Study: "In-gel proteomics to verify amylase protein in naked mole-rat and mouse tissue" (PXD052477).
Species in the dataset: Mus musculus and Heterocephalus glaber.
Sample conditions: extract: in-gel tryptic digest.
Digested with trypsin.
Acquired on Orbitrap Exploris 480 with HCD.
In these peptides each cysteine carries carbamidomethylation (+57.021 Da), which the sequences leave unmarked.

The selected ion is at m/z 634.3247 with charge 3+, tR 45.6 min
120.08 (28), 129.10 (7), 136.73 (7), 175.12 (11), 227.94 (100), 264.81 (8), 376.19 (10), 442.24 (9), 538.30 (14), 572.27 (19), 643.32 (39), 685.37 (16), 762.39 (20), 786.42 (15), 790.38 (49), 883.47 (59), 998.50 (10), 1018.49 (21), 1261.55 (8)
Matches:
1. RETQGAFIDPTFYLSR (prob. 99%)
Formula: C86H129N23O26 | Precursor mass error: +2.3 ppm | Share of listed intensity explained: 71% | Cleavages seen: 9 of 15 | Neutral mass: 1899.952 Da | Cleavage: one end was not made by the enzyme | Order not shown by the fragments: R1-G5, Y13-S15
Identified fragments: y7 = 883.47 | b7 = 790.38 | b6 = 643.32 | F immonium = 120.08 | b9 = 1018.49 | a7 = 762.39 | b5 = 572.27 | y5 = 685.37 | y6 = 786.42 | y4 = 538.30 | y1 = 175.12 | y8 = 998.50 | int FID = 376.19 | y7^2+ = 442.24